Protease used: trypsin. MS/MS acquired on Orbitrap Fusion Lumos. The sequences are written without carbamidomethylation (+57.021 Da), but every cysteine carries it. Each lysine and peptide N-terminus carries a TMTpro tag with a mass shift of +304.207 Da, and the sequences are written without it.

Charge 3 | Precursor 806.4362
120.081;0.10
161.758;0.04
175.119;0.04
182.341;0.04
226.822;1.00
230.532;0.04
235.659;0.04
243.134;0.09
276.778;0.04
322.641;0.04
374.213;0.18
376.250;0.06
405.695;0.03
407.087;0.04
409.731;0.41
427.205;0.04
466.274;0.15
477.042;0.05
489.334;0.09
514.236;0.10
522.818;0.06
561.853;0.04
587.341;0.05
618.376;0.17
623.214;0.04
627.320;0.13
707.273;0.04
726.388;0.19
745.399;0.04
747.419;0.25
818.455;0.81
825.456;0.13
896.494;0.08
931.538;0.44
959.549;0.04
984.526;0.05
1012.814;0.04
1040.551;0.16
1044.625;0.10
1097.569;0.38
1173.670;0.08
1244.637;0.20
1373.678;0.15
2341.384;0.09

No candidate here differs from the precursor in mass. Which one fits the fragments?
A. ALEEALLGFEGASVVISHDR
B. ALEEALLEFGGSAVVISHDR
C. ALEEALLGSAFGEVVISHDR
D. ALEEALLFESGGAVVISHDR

ALEEALLEFGGSAVVISHDR, candidate B. The matched b and y ions number 15 for A, 19 for B, 14 for C and 16 for D.

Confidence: 99%
Annotated peaks:
y_1 +R	175.119
y_3 +HD	427.205
y_4 +S	514.236
y_5 +I	627.320
y_6 +V	726.388
y_7 +V	825.456
y_8 +A	896.494
y_10 +GS	1040.551
y_11 +G	1097.569
y_12 +F	1244.637
y_13 +E	1373.678
b_1 +A	376.250
b_2 +L	489.334
b_3 +E	618.376
b_4 +E	747.419
b_5 +A	818.455
b_6 +L	931.538
b_7 +L	1044.625
b_8 +E	1173.670
int. LE	243.134
imm(F)	120.081